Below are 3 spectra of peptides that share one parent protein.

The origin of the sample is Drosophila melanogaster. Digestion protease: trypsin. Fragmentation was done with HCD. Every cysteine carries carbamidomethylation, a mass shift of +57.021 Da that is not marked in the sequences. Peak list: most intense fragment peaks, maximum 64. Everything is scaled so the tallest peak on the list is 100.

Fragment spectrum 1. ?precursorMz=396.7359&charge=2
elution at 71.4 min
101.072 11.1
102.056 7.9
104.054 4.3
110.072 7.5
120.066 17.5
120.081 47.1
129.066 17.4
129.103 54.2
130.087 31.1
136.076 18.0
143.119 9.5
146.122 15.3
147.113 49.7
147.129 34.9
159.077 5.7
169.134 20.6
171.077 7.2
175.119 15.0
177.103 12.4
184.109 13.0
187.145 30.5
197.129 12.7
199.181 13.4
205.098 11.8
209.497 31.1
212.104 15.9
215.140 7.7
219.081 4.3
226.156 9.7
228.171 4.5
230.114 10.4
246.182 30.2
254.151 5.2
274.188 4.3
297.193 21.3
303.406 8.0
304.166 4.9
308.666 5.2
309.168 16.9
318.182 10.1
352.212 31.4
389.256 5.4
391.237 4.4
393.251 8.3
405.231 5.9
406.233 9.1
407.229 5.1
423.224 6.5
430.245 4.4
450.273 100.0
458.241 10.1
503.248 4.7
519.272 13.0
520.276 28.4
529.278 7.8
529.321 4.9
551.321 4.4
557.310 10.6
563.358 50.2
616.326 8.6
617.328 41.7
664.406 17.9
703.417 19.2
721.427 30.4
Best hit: AGTIGFVK (prob. 99%)
Matched peaks:
y1	147.11
y2	246.18
y3	393.25
y4	450.27
y5	563.36
y6	664.41
y7	721.43
b2	129.07
b3	230.11
y1-H2O	129.10
y1-NH3	130.09
y2-H2O	228.17
y7-H2O	703.42
y7-H2O++	352.21
b3-H2O	212.10
b6-H2O	529.28
a2	101.07
internal-GT	159.08
internal-GF-CO	177.10
internal-TI-CO	187.15
internal-TI-H2O	197.13
internal-GF	205.10
internal-TI	215.14
internal-GFV	304.17
internal-IGF	318.18
Imm-F	120.08

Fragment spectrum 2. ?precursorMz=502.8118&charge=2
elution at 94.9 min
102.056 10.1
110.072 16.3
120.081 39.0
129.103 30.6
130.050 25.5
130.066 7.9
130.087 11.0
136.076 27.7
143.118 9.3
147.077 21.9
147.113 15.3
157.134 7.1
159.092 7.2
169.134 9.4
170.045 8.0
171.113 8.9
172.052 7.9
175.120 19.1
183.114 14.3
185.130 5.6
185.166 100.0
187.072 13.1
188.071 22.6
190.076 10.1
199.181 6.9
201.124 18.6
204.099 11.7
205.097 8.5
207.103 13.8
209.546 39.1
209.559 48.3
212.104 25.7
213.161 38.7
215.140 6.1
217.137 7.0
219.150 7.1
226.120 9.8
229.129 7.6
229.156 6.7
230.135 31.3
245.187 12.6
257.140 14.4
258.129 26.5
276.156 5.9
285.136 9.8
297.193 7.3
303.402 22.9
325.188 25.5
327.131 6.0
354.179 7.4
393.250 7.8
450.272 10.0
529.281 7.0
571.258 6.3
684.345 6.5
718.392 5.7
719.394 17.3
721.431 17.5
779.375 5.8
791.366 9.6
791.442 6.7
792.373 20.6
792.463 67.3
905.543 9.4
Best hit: VLAGTIGFVK (prob. 99%)
Matched peaks:
y1	147.11
y3	393.25
y4	450.27
y7	721.43
y8	792.46
y9	905.54
b2	213.16
y1-H2O	129.10
y1-NH3	130.09
y2-NH3	229.16
a2	185.17
Imm-F	120.08

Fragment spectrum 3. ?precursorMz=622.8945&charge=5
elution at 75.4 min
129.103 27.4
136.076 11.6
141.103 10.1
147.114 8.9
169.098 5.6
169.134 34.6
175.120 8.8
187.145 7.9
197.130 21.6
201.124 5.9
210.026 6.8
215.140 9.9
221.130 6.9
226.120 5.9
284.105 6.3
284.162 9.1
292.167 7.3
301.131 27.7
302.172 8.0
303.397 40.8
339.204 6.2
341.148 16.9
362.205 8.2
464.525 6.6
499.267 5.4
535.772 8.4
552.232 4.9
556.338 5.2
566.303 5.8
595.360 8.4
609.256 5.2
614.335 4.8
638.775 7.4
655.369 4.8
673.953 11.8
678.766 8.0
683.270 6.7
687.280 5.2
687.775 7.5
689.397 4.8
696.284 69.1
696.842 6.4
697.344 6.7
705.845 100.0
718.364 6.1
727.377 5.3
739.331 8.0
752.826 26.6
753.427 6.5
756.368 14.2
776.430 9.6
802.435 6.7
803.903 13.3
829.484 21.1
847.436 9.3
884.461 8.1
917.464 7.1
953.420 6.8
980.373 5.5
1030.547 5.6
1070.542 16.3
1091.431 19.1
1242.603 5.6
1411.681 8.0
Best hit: YHGGHGPHSTMNDLPVPAGDWKEQHSQK (prob. 99%)
Matched peaks:
y1	147.11
y3	362.21
y4	499.27
y6	756.37
y7	884.46
y8	1070.54
y8++	535.77
y12++	705.85
y14++	803.90
b2	301.13
b5	552.23
b6	609.26
b12++	638.78
b13++	696.28
b13+++	464.53
b14++	752.83
y1-H2O	129.10
y12-H2O++	696.84
b13-H2O++	687.28
b13-NH3++	687.78
internal-PA-CO	141.10
internal-PA	169.10
internal-PV-CO	169.13
internal-PV	197.13
internal-PAG	226.12
internal-PAGD	341.15
Imm-Y	136.08
y12-H2O++ iso1	697.34

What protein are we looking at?
RH19679p (COX7B, Q9VVG5).

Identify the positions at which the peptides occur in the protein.
YHGGHGPHSTMNDLPVPAGDWKEQHSQK (24-51), VLAGTIGFVK (65-74), AGTIGFVK (67-74).

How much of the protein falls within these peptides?
The protein has 90 residues and they cover 38 of them (42%).